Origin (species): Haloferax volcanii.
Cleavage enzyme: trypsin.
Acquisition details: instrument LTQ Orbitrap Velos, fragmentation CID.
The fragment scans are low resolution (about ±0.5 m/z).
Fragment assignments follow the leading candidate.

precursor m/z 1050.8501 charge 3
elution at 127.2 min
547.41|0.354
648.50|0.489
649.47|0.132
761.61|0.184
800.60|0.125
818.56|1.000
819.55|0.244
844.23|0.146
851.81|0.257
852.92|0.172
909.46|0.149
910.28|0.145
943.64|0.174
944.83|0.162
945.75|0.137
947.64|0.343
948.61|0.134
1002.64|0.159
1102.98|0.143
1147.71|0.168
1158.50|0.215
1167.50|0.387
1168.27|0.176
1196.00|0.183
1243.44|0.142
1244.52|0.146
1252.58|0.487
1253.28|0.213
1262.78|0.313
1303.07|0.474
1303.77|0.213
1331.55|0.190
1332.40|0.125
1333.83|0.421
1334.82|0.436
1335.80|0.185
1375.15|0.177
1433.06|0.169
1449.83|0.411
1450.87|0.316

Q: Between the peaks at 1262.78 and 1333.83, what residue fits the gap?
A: Observed difference: 71.05. Matching residue: alanine (A). Residue mass: 71.04.

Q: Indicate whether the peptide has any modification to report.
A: No.

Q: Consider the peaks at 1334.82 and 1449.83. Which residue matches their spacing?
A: The residue mass of aspartate (D) is 115.03, which matches the gap of 115.01.

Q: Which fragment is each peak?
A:
547.41  y(5)
648.50  y(6) +T
761.61  y(7) +L
818.56  y(8) +G
947.64  y(9) +E
1147.71  y(11) +VT
1262.78  y(12) +D
1333.83  y(13) +A
851.81  y(17)++
943.64  b(8)
1334.82  b(11) +DEF
1449.83  b(12) +D
1002.64  b(18)++
1102.98  b(20)++ +VT
1167.50  b(21)++ +E
1196.00  b(22)++ +G
1252.58  b(23)++ +L
1303.07  b(24)++ +T
1331.55  b(25)++ +G
1375.15  b(26)++ +S
800.60  y(8)-H2O
844.23  b(15)-H2O++
1243.44  b(23)-H2O++
649.47  y(6) isotope
819.55  y(8) isotope
948.61  y(9) isotope
1335.80  b(11) isotope
1450.87  b(12) isotope

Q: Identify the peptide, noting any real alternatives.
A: {"VITNRMDIDEFDPSAIADVTEGLTGSDLR": 0.99}

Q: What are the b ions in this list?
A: b8, b11, b12, b18, b20, b21, b22, b23, b24, b25 and b26.

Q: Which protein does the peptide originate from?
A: ATP-binding protein (JK351_12610, A0A8T5CEP5), residues 362 to 390 (shared; other genes: 1).